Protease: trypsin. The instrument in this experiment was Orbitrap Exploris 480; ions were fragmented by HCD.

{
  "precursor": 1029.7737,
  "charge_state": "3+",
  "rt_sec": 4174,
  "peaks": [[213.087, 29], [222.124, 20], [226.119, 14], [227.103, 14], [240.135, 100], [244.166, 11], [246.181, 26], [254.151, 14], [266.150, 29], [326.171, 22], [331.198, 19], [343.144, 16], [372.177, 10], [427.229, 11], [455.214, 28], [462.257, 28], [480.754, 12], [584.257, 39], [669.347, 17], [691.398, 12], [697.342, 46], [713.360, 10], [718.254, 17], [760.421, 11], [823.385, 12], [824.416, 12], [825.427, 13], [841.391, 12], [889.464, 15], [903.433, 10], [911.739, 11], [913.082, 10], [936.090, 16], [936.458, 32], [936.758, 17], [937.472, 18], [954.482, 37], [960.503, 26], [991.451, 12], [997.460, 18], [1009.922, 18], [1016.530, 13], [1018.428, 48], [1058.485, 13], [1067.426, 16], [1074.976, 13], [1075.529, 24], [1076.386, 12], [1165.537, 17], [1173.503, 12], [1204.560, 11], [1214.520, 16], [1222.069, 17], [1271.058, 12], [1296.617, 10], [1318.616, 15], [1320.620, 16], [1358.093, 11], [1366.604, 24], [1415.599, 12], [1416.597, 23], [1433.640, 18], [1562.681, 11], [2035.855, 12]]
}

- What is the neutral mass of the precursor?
  Neutral mass = 3 × (m/z − 1.00728) = 3086.299 Da.

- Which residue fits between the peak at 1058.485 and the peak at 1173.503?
  A difference of 115.018 is observed; it matches aspartate (D), residue mass 115.027.

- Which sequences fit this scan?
    EKPDLEELPMNMEDNEDAES(ph)TKSEVK - 95%

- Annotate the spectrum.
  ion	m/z
int. PD	213.087
b4-NH3^2+	227.103
b2-H2O	240.135
y2	246.181
int. PDL	326.171
int. PMN	343.144
int. LEE	372.177
int. PDLE	455.214
y4	462.257
y9-H3PO4^2+	480.754
int. PDLEE	584.257
y6	691.398
int. PDLEEL	697.342
int. PMNMED	718.254
y7-H3PO4	760.421
b7-H2O	823.385
b7	841.391
y8-H3PO4	889.464
b8-H2O	936.458
b8	954.482
y9-H3PO4	960.503
y18-H3PO4^2+	1018.428
y9	1058.485
y18^2+	1067.426
y19-H3PO4^2+	1074.976
y10-H3PO4	1075.529
b10-NH3	1165.537
y10	1173.503
y11-H3PO4	1204.560
b11	1296.617
y12-H3PO4	1318.616
y24-H3PO4^2+	1366.604
y24^2+	1415.599
y12	1416.597
y13-H3PO4	1433.640
y14-H3PO4	1562.681
y18-H3PO4	2035.855

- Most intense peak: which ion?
  The peak at m/z 240.135 is the ion b2-H2O, which here means the first 2 residues (EK), charge 1+ after loss of water.

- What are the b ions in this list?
  b7, b8 and b11.

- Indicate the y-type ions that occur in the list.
  y2, y4, y6, y9, y10, y12, y18 and y24.

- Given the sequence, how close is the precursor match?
  The error is +0.2 ppm relative to the theoretical m/z of 1029.7734.